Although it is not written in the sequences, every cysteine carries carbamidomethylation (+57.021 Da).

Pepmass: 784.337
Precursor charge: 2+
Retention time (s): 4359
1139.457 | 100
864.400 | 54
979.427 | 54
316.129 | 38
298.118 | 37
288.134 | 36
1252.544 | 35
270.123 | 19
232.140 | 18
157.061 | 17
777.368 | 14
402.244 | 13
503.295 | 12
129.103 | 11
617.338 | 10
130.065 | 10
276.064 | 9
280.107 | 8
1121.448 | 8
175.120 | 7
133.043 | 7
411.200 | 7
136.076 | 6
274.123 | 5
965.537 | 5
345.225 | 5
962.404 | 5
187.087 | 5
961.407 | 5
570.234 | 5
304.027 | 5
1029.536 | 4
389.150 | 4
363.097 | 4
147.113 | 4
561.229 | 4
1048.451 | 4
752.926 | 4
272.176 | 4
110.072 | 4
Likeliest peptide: EWICDSCNTGLGR (prob. 0.99)
Mods: only the fixed ones
Molecular formula: C63H98N20O23S2
Theoretical neutral mass: 1566.6555 Da
Backbone bonds with an ion: 11 of 12
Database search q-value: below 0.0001
Protein: Recombination endonuclease VII (HCBAA847_2197, A0AAI8MQW9)
Position in protein: 159-171
Taxon: Helicobacter cinaedi
Measured neutral mass: 1566.659 Da
Residues the ladder does not order: E1-W2
Annotated peaks:
m/z 175.120: y1+
m/z 232.140: y2+
m/z 345.225: y3+
m/z 402.244: y4+
m/z 503.295: y5+
m/z 617.338: y6+
m/z 777.368: y7+
m/z 864.400: y8+
m/z 979.427: y9+
m/z 1139.457: y10+
m/z 570.234: y10++
m/z 1252.544: y11+
m/z 316.129: b2+
m/z 961.407: y9-H2O+
m/z 962.404: y9-NH3+
m/z 1121.448: y10-H2O+
m/z 561.229: y10-H2O++
m/z 298.118: b2-H2O+
m/z 411.200: b3-H2O+
m/z 288.134: a2+
m/z 274.123: internal IC
m/z 276.064: internal CD
m/z 363.097: internal CDS
m/z 389.150: internal ICD
m/z 133.043: imm. C(cam)

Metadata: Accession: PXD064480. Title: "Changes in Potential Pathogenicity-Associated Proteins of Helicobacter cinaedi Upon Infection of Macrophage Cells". Taxonomy: Helicobacter cinaedi CCUG 18818 = ATCC BAA-847. Experimental condition: strain: ATCC BAA-847. The peptides come from proteins digested with trypsin. MS instrument: Q Exactive HF.